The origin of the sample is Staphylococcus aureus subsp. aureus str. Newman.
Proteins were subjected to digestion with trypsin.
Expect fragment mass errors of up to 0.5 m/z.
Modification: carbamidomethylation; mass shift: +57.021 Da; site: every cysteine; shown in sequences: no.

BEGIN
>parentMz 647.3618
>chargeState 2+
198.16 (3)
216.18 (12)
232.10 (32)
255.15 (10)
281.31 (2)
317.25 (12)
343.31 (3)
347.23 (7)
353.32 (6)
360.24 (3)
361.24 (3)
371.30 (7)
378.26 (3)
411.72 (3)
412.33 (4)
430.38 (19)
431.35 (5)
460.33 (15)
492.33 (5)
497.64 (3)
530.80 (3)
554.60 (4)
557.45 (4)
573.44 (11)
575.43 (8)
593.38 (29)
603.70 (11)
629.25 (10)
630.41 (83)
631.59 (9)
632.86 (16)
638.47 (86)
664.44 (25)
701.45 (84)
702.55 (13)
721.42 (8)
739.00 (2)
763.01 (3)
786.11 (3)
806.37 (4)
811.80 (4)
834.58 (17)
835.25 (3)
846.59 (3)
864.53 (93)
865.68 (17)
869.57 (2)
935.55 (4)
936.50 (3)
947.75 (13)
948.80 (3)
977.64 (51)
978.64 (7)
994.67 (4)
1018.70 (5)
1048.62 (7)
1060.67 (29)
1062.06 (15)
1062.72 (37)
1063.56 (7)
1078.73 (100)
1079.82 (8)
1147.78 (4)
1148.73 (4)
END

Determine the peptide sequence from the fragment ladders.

The precursor is at m/z 647.3618, its charge is 2+, and its neutral mass is 1292.709 Da.

With water plus a proton (19.018) as the starting point, the y ladder from the C-terminus reads:
y2 232.10: +213.08 = a gap, perhaps G + R, or N + V
y3 347.23: +115.13 = D
y4 460.33: +113.10 = L/I
y5 573.44: +113.11 = L/I
y6 630.41: +56.97 = G
y7 701.45: +71.04 = A
y8 864.53: +163.08 = Y
y9 977.64: +113.11 = L/I
y10 1078.73: +101.09 = T
From the final y ion to the whole peptide (MH+): 214.99 = a gap, perhaps K/Q + S, or N + T

Start at 1.007 (a proton) and follow the b series from the N-terminus:
b2 216.18: +215.17 = a gap, perhaps K/Q + S, or N + T
b3 317.25: +101.07 = T
b4 430.38: +113.13 = L/I
b5 593.38: +163.00 = Y
b6 664.44: +71.06 = A
b7 721.42: +56.98 = G
b8 834.58: +113.16 = L/I
b9 947.75: +113.17 = L/I
b10 1062.72: +114.97 = D
What is left from the last b ion to MH+ less water: 212.99 = a gap, perhaps G + R, or N + V

Reading, N- to C-terminus: [215.17 Da]TLYAGLLD[213.08 Da] (unresolved stretches are given as masses). Any L could be I.

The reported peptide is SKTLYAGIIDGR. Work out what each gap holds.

215.17: SK, 215.127 by calculation
213.08: GR, 213.123 by calculation
Calculated mass 1292.709 Da; observed 1292.709 Da.

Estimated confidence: near certain
Fragment ions: 198.16 (b2-H2O); 216.18 (b2); 232.10 (y2); 317.25 (b3); 347.23 (y3); 412.33 (b4-H2O); 430.38 (b4); 431.35 (b4+i); 460.33 (y4); 573.44 (y5); 575.43 (b5-H2O); 593.38 (b5); 630.41 (y6); 631.59 (y6+i); 638.47 (precursor-H2O^2); 664.44 (b6); 701.45 (y7); 702.55 (y7+i); 721.42 (b7); 834.58 (b8); 846.59 (y8-H2O); 864.53 (y8); 865.68 (y8+i); 947.75 (b9); 948.80 (b9+i); 977.64 (y9); 978.64 (y9+i); 1060.67 (y10-H2O); 1062.72 (b10); 1063.56 (b10+i); 1078.73 (y10); 1079.82 (y10+i)